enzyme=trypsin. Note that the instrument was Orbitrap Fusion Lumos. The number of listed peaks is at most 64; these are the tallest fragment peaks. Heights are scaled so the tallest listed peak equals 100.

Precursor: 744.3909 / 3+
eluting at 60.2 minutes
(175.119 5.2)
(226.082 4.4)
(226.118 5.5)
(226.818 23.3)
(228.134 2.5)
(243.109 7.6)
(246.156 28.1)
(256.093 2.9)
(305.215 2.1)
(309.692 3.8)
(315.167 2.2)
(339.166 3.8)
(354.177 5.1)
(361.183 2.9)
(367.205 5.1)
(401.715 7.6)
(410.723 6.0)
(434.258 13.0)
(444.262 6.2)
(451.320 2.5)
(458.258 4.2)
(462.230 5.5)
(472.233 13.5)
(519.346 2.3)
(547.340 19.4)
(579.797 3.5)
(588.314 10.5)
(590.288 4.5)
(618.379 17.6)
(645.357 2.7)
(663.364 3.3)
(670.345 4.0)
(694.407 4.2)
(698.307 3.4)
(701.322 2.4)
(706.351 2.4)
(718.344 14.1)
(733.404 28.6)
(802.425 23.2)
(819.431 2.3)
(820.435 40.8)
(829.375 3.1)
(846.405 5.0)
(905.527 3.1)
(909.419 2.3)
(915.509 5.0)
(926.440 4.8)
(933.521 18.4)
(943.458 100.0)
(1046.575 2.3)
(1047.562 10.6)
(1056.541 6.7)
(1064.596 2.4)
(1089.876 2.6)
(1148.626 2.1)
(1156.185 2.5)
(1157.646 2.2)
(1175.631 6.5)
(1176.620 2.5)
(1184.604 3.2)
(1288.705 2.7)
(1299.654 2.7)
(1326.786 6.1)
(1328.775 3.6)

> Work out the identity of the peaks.
y1+ +R: 175.119
y2+ +A: 246.156
y3+ +D: 361.183
y4+ +T: 462.230
y5+ +Q: 590.288
y6+ +Q: 718.344
y7+ +Q: 846.405
y8+ +P: 943.458
y8++: 472.233
y9+ +L: 1056.541
y10+ +Q: 1184.604
b1+ +[TMTpro]-E: 434.258
b2+ +I: 547.340
b3+ +A: 618.379
b4+ +D: 733.404
b5+ +S: 820.435
b6+ +L: 933.521
b7+ +N: 1047.562
b8+ +Q: 1175.631
b9+ +L: 1288.705
y6-NH3+: 701.322
y7-NH3+: 829.375
y8-NH3+: 926.440
b5-H2O+: 802.425
b6-H2O+: 915.509
a2+: 519.346
a6+: 905.527
int(PQ): 226.118
int(LN): 228.134
int(NQ): 243.109
int(SLN): 315.167
int(PQQ): 354.177
int(PQQQTD): 698.307
tag ion: 305.215

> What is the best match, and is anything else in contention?
1) [TMTpro]-EIADSLNQLPQQQTDAR [99%]

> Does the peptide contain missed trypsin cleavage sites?
Zero missed sites.

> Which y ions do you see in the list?
y1, y2, y3, y4, y5, y6, y7, y8, y9 and y10.

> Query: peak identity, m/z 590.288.
The peak at m/z 590.288 is the ion y5+, which here means the last 5 residues (QTDAR), charge 1+.